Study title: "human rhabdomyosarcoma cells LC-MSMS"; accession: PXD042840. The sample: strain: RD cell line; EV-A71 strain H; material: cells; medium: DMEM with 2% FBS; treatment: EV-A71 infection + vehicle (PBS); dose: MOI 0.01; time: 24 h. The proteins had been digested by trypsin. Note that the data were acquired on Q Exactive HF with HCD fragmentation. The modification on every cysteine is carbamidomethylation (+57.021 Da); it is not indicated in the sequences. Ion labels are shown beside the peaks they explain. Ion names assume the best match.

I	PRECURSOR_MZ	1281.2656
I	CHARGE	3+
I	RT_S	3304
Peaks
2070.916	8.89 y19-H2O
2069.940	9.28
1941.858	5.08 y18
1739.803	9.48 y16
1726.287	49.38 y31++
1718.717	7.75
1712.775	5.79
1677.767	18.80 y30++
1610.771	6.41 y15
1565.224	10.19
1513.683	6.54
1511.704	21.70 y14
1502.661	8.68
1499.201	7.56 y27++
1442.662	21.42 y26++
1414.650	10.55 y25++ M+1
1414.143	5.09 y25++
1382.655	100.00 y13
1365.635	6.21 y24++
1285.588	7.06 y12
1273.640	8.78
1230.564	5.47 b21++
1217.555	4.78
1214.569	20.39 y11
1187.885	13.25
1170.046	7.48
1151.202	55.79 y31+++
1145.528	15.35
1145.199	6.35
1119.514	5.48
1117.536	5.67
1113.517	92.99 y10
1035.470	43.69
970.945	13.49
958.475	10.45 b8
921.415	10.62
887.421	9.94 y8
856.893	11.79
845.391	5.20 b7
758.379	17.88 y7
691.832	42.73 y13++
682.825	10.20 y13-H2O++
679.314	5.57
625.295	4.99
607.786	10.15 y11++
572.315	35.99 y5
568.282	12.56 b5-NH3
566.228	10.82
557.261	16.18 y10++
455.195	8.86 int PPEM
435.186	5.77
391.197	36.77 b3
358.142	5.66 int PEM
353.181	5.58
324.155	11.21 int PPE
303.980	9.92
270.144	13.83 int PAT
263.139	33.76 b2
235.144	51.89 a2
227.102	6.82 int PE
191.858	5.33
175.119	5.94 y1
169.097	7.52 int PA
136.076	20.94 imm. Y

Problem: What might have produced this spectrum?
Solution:
1. YVQPPEMIGPMRPEQFSDEVEPATPEEGEPATQR 0.99